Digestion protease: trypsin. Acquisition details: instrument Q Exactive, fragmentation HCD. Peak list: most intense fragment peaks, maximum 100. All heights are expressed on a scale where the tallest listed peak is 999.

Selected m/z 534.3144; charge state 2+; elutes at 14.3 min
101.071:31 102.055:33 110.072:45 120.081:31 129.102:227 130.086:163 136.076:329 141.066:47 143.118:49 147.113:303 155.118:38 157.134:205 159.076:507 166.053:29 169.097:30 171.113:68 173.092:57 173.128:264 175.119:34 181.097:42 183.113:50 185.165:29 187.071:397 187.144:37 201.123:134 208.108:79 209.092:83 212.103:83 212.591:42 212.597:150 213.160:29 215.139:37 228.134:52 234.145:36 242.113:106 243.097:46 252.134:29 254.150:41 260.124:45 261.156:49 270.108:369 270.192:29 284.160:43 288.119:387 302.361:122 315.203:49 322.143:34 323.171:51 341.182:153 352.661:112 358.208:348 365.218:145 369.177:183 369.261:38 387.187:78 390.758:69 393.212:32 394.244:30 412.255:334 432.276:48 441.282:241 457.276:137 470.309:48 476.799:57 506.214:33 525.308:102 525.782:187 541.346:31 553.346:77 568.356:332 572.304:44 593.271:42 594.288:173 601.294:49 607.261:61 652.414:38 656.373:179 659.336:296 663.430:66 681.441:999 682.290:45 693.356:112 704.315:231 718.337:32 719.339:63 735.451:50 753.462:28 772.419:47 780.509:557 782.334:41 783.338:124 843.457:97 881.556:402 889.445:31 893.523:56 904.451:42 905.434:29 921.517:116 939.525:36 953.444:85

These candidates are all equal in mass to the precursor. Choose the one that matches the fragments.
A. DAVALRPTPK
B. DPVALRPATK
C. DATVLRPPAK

Which one? C, DATVLRPPAK.

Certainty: secure, 99%
Peak labels: 129.10 (y1-H2O); 130.09 (y1-NH3); 147.11 (y1); 159.08 (a2); 169.10 (int(PA)); 173.09 (int(AT)); 185.17 (int(VL-CO)); 187.07 (b2); 201.12 (y2-NH3); 213.16 (int(VL)); 260.12 (a3); 270.11 (b3-H2O); 270.19 (int(LR)); 288.12 (b3); 315.20 (y3); 369.18 (b4-H2O); 369.26 (int(VLR)); 387.19 (b4); 390.76 (y7^2); 394.24 (y4-H2O); 412.26 (y4); 432.28 (y8-H2O^2); 441.28 (y8^2); 470.31 (int(TVLR)); 476.80 (y9^2); 525.31 (precursor-H2O^2); 568.36 (y5); 656.37 (b6); 681.44 (y6); 780.51 (y7); 881.56 (y8); 893.52 (a9); 921.52 (b9)